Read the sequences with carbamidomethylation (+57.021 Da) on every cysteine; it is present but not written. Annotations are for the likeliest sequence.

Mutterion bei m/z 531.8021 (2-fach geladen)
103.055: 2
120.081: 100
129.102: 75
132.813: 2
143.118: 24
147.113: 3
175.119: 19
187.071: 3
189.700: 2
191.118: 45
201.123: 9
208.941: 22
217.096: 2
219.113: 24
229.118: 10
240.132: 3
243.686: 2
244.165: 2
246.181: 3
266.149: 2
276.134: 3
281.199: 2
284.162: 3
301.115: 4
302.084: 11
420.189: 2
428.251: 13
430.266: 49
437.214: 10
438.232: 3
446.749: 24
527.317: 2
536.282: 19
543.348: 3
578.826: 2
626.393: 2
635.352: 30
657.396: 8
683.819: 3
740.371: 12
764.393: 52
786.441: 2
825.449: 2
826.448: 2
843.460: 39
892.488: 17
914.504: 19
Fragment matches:
mz,ion
120.08,immonium F
143.12,a2
175.12,y1
201.12,internal EV-CO
229.12,internal EV
281.20,b3-H2O
420.19,y3-NH3
428.25,b4
437.21,y3
438.23,y7-NH3²⁺
446.75,y7²⁺
527.32,b5
536.28,y4
626.39,b6
635.35,y5
764.39,y6
892.49,y7
Matches:
1) GIKEVVFDR 0.99
Modified residues: none | Chemical formula: C48H79N13O14 | Mass error: +2.5 ppm | Bonds covered: 6 of 8 | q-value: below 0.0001 | Neutral mass: 1061.590 Da
Likely interfering peptide: FAGENIPSVK (2+), giving y1 147.11, b2 219.11, y2 246.18, b3 276.13, y4 430.27, y5 543.35, y6 657.40, y7 786.44, y8 843.46

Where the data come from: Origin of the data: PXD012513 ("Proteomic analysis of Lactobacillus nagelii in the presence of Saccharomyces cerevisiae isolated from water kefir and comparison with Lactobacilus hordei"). Conditions of this sample: organism: Liquorilactobacillus hordei; strain: TMW 1.1822; material: whole culture cells; treatment: none (single culture); time: 10 hour; medium: water kefir medium. The proteins were cleaved with trypsin. Note that the data were acquired on Q Exactive HF with HCD fragmentation.